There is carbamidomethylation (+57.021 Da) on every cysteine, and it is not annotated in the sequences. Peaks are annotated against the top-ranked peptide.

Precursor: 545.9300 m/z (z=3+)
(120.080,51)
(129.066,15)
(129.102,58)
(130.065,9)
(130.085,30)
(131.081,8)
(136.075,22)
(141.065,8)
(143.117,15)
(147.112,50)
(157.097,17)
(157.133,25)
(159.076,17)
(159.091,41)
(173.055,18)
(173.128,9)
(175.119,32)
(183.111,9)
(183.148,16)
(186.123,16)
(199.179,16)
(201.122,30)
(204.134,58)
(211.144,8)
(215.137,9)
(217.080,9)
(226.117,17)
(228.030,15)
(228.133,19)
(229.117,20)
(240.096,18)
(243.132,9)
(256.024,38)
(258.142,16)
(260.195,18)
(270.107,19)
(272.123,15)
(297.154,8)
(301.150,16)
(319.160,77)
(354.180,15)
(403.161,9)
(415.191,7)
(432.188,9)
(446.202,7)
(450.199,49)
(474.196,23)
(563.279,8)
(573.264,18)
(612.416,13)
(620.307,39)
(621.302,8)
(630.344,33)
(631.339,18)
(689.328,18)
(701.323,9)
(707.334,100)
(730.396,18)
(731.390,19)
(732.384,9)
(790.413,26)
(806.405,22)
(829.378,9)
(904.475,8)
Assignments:
147.112	y1
204.134	y2
319.160	y3
450.199	y4
563.279	y5
620.307	y6
707.334	y7
806.405	y8
159.076	b2
474.196	b4
573.264	b5
701.323	b6
829.378	b7
129.102	y1-H2O
130.085	y1-NH3
186.123	y2-H2O
301.150	y3-H2O
432.188	y4-H2O
689.328	y7-H2O
141.065	b2-H2O
270.107	b3-H2O
131.081	a2
446.202	a4
173.055	internal DG
217.080	internal SE
228.133	internal VQ
258.142	internal SGL
403.161	internal SEW
159.091	immonium W
Rank 1: ASEWVQQVSGLMDGK at M+1 (90%)
Intensity explained: 56%
Bond coverage: 12 of 14
Protein match: Alanine--tRNA ligase, cytoplasmic (AARS1, P49588)
Residues: 916-930
Organism: Homo sapiens
Measured neutral mass: 1634.768 Da (M+1 peak)
Residues the ladder does not order: A1-S2, E3-W4

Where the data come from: Organism: Homo sapiens. The sample: run type: fraction series; strain: HEK293; material: cells; dose: 1 mg peptide; fraction: 01. Peptides were produced with trypsin as the protease. Acquired with HCD fragmentation.